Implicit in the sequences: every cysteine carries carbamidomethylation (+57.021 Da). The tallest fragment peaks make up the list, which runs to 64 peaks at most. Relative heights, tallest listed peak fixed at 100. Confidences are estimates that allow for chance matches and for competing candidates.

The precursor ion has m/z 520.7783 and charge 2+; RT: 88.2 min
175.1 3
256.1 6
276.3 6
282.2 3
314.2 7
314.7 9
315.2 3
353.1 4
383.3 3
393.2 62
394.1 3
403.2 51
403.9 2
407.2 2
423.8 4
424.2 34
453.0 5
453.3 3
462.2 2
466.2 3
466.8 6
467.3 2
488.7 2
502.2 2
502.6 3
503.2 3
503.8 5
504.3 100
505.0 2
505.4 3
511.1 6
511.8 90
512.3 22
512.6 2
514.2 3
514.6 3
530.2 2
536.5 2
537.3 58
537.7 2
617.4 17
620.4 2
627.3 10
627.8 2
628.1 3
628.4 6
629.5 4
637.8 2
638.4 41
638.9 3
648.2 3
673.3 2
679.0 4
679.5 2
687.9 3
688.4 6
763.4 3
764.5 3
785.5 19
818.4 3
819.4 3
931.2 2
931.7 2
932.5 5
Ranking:
#1 [+27.9949]-LNPALTPMR [0.90]
Chemical formula: C45H77N13O13S | Explained intensity: 73% | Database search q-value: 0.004 | Protein match: Uncharacterized protein (AB1Y20_008393, A0AB34ISZ6) | Protein positions: 44-52 | Protein's organism: Prymnesium parvum | Neutral mass: 1039.542 Da | Residues whose order the peaks leave open: L1-N2, P7-M8
Fragment ions: y1 (175.1), y3 (403.2), y4 (504.3), y5 (617.4), y6 (688.4), y7 (785.5), y7²⁺ (393.2), b2 (256.1), b3 (353.1), b4 (424.2), b5 (537.3), b6 (638.4), b4-NH3 (407.2), b6-H2O (620.4), p-H2O²⁺ (511.8)

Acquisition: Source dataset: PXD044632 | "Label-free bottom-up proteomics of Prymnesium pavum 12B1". Source species: Prymnesium parvum. Sample details: strain: 12B1; material: lyophilized cell pellet; extract: tryptic peptides (urea/SDS lysate). The protease here was trypsin. Run on Orbitrap Fusion, fragmented with CID. Fragments were measured at unit resolution, so match them within 0.5 m/z.